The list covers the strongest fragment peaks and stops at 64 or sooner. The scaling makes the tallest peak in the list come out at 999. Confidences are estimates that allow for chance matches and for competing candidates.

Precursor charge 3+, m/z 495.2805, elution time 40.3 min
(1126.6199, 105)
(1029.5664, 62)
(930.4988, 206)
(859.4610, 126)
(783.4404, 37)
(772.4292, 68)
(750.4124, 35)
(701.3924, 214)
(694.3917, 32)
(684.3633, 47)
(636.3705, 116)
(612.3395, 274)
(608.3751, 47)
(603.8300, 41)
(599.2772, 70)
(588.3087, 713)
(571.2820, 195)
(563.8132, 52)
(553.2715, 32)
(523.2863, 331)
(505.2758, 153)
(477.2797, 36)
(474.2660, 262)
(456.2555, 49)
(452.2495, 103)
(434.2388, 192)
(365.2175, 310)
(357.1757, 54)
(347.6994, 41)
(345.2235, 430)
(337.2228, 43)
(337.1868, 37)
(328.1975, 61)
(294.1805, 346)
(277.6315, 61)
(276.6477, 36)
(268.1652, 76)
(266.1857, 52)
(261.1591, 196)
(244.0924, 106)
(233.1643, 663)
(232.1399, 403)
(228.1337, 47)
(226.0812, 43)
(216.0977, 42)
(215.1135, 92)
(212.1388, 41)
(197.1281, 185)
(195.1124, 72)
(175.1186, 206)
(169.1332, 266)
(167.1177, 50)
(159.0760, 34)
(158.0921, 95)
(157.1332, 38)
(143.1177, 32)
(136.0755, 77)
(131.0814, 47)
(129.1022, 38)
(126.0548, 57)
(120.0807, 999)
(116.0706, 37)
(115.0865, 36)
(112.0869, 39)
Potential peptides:
1. LFPPVASALNELGR (confidence 99%)
Chemical formula: C68H110N18O19; Monoisotopic mass: 1482.8195 Da; Share of listed intensity explained: 86%; Bonds covered: 12 of 13; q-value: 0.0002; Observed mass: 1482.820 Da; Order not fixed by the main ion series: L1-F2
Assignments: y(1) at 175.1186; y(2) at 232.1399; y(3) at 345.2235; y(4) at 474.2660; y(5) at 588.3087; y(6) at 701.3924; y(7) at 772.4292; y(8) at 859.4610; y(9) at 930.4988; y(10) at 1029.5664; y(11) at 1126.6199; y(11)^2 at 563.8132; y(12)^2 at 612.3395; b(2) at 261.1591; b(8) at 783.4404; y(1)-NH3 at 158.0921; y(2)-NH3 at 215.1135; y(3)-NH3 at 328.1975; y(4)-H2O at 456.2555; y(5)-NH3 at 571.2820; y(6)-NH3 at 684.3633; y(12)-NH3^2 at 603.8300; b(7)-H2O at 694.3917; a(2) at 233.1643; internal AS-CO at 131.0814; internal AS at 159.0760; internal PP-CO at 167.1177; internal PV-CO at 169.1332; internal PP at 195.1124; internal PV at 197.1281; internal NE-CO at 216.0977; internal NE-H2O at 226.0812; internal LN at 228.1337; internal NE at 244.0924; internal PVA at 268.1652; internal PPV at 294.1805; internal LNE at 357.1757; internal PPVA at 365.2175; internal PPVAS at 452.2495; internal PPVASA at 523.2863; R-NH3 immonium at 112.0869; F immonium at 120.0807

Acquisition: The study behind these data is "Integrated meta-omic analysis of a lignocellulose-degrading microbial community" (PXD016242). Sample conditions: organism: SEM1b microbial consortium (Ruminiclostridium thermocellum, Coprothermobacter proteolyticus, Methanothermobacter thermautotrophicus and others); material: cells from culture; medium: spruce cellulose medium; time: 18 h. The peptides come from proteins digested with trypsin. Instrument and fragmentation method: Q Exactive, HCD.